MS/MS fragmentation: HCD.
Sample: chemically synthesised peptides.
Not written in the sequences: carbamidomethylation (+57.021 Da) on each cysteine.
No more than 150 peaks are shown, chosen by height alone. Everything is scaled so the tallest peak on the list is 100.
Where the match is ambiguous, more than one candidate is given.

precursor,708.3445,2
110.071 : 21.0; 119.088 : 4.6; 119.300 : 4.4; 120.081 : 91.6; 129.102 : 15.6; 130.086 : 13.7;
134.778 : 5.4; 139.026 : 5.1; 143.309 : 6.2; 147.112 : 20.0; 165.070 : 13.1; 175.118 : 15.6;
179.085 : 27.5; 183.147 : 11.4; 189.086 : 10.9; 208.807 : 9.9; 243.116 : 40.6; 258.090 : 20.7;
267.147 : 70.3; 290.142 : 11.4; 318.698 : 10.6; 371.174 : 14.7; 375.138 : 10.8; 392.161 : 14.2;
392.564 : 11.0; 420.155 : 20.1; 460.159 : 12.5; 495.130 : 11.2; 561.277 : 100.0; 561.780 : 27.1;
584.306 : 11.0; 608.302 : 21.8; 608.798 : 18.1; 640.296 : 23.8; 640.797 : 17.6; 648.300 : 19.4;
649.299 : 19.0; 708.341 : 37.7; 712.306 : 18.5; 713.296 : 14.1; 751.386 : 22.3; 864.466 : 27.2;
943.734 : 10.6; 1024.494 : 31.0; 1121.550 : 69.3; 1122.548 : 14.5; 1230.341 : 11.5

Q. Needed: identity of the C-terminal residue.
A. That is lysine (K).

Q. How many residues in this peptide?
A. 11 amino acid residues.

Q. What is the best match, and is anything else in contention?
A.
1. FFPCLSWMSLK: 0.99

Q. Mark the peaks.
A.
y1 147.112
y6 751.386
y7 864.466
y8 1024.494
y9 1121.550
y9++ 561.277
y1-H2O 129.102
y1-NH3 130.086
a2 267.147
int PC 258.090
int PCL 371.174
imm. F 120.081
y9++ M+1 561.780
y9 M+1 1122.548

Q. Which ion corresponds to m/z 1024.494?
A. m/z 1024.494 is identified as y8, representing the last 8 residues (CLSWMSLK), charge 1+.